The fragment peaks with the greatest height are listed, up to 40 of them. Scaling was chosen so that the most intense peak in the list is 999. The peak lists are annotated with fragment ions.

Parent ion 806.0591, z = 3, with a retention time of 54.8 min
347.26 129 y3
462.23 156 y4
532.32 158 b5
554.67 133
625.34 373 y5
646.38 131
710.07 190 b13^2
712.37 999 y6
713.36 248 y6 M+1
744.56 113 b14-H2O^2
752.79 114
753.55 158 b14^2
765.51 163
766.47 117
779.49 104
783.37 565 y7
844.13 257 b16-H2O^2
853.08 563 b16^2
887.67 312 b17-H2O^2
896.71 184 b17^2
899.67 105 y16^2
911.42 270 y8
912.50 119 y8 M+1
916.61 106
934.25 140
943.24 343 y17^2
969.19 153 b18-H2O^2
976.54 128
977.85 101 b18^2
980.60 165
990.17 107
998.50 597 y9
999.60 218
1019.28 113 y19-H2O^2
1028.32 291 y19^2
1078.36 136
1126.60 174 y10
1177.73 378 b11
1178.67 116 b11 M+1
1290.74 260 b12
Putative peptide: FDVGLSDKTDVLQSQASYDTAR [99%]
Mods: none; Molecular formula: C103H162N28O39; Calculated monoisotopic mass: 2415.1554 Da; Precursor neutral mass: 2415.155 Da; Order not fixed by the main ion series: F1-V3, G4-L5, D7-V11, T20-R22

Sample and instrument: The peptides come from proteins digested with trypsin. Fragment masses are of low resolution, good to about 0.5 m/z.